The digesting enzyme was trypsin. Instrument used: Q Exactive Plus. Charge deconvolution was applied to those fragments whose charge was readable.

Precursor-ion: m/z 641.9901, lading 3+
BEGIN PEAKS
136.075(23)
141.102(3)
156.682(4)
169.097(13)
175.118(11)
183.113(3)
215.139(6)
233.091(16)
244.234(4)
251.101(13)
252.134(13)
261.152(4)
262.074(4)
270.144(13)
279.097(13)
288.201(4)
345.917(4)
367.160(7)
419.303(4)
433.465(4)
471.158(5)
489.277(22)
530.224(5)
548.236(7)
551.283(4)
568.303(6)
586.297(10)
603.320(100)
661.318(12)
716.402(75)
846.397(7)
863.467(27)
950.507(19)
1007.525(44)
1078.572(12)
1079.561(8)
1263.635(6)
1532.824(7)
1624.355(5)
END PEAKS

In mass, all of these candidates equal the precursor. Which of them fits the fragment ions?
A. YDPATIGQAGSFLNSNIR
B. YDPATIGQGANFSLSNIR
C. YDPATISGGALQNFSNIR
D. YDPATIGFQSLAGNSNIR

Best fit: A
Counting the matched b and y ions gives 14 for A, 10 for B, 7 for C and 8 for D.

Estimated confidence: 99%
Assignments: 175.118 -> y1+; 288.201 -> y2+; 489.277 -> y4+; 603.320 -> y5+; 716.402 -> y6+; 863.467 -> y7+; 950.507 -> y8+; 1007.525 -> y9+; 1078.572 -> y10+; 1263.635 -> y12+; 279.097 -> b2+; 548.236 -> b5+; 661.318 -> b6+; 846.397 -> b8+; 586.297 -> y5-NH3+; 530.224 -> b5-H2O+; 251.101 -> a2+; 141.102 -> int PA-CO; 169.097 -> int PA; 215.139 -> int TI; 252.134 -> int PAT-H2O; 270.144 -> int PAT; 136.075 -> imm. Y